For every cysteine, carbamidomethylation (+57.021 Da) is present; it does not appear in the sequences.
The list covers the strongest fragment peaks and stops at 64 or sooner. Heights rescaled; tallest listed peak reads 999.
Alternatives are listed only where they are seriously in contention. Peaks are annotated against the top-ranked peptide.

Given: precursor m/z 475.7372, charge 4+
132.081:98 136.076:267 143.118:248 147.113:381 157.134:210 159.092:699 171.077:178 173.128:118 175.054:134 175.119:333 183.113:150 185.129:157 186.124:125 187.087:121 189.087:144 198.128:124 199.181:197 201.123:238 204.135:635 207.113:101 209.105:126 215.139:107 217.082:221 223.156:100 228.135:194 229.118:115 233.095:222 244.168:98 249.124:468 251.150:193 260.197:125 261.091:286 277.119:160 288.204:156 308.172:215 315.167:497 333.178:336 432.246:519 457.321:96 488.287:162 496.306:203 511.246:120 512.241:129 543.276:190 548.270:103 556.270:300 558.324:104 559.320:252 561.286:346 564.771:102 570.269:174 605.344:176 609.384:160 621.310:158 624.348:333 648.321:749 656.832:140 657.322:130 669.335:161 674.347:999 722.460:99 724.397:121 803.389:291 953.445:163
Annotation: y1 +K at 147.11, y2 +G at 204.14, y3 +E at 333.18, y4 +V at 432.25, y5 +E at 561.29, y6 +S at 648.32, b2 +ME at 261.09, b8 at 953.45, b9²⁺ +W at 570.27, y2-H2O at 186.12, y3-H2O at 315.17, y5-H2O at 543.28, a2 at 233.10, W immonium at 159.09
Likeliest peptide: MEIHKNEAWLSEVEGK
How sure: almost certain
Modifications: none; Molecular formula: C83H130N22O27S; Explained intensity: 36%; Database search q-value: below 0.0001; Protein's organism: Homo sapiens; Precursor neutral mass: 1898.920 Da

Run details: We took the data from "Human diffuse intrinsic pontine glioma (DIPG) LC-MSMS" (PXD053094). Sample species: Homo sapiens. Sample conditions: material: anti-Flag immunoprecipitate from whole-cell lysate; extract: Flag affinity pull-down, SDS-PAGE gel bands. The peptides come from proteins digested with trypsin. For these measurements the instrument was Q Exactive HF and fragmentation was done by HCD.